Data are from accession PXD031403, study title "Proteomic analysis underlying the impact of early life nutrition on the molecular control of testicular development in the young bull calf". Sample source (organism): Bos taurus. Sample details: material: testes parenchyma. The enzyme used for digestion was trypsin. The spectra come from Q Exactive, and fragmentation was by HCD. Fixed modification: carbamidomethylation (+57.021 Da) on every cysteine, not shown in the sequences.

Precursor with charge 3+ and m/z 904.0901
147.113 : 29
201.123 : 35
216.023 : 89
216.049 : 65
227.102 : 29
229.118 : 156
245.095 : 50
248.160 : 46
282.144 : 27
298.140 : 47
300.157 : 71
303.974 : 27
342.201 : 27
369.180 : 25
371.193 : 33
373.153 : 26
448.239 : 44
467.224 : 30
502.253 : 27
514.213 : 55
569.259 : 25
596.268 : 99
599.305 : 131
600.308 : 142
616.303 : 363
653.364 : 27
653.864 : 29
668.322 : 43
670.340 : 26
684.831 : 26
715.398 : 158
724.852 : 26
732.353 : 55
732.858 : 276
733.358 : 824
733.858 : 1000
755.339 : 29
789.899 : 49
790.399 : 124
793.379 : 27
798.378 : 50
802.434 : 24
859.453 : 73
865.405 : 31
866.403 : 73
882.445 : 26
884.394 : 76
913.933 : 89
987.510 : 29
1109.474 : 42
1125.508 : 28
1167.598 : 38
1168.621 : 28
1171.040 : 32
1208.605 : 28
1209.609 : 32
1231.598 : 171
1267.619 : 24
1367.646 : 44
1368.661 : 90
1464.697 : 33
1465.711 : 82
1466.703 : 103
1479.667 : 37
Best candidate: EGLAPEASEPSGPQEPM[+15.9949]QGSPGLAETK [confident, 99%]
Modifications: oxidation on M17
Molecular formula: C113H180N30O45S
Bond coverage: 14 of 26
Protein's organism: Bos taurus
Measured neutral mass: 2709.248 Da
Order taken from the database: E1-L3, P5-A7, S8-E9, S11-G12, P13-E15, P16-M17, P21-L23, A24-E25
Peak identities:
147.113 : 29 "y1"
201.123 : 35 "?"
216.023 : 89 "?"
216.049 : 65 "?"
227.102 : 29 "?"
229.118 : 156 "?"
245.095 : 50 "?"
248.160 : 46 "y2"
282.144 : 27 "b3-H2O"
298.140 : 47 "internal APE"
300.157 : 71 "b3"
303.974 : 27 "?"
342.201 : 27 "?"
369.180 : 25 "internal APEA"
371.193 : 33 "b4"
373.153 : 26 "internal PM[+15.9949]Q"
448.239 : 44 "y4"
467.224 : 30 "internal PSGPQ"
502.253 : 27 "?"
514.213 : 55 "internal PEASE"
569.259 : 25 "?"
596.268 : 99 "internal PSGPQE"
599.305 : 131 "?"
600.308 : 142 "?"
616.303 : 363 "y12++"
653.364 : 27 "?"
653.864 : 29 "?"
668.322 : 43 "b7"
670.340 : 26 "?"
684.831 : 26 "?"
715.398 : 158 "y7"
724.852 : 26 "?"
732.353 : 55 "?"
732.858 : 276 "?"
733.358 : 824 "?"
733.858 : 1000 "?"
755.339 : 29 "?"
789.899 : 49 "?"
790.399 : 124 "?"
793.379 : 27 "y15++"
798.378 : 50 "?"
802.434 : 24 "y8"
859.453 : 73 "y9"
865.405 : 31 "y17++"
866.403 : 73 "?"
882.445 : 26 "?"
884.394 : 76 "b9"
913.933 : 89 "y18++"
987.510 : 29 "y10"
1109.474 : 42 "?"
1125.508 : 28 "b12"
1167.598 : 38 "y12-CH4SO"
1168.621 : 28 "?"
1171.040 : 32 "?"
1208.605 : 28 "?"
1209.609 : 32 "?"
1231.598 : 171 "y12"
1267.619 : 24 "?"
1367.646 : 44 "?"
1368.661 : 90 "?"
1464.697 : 33 "?"
1465.711 : 82 "?"
1466.703 : 103 "?"
1479.667 : 37 "b15"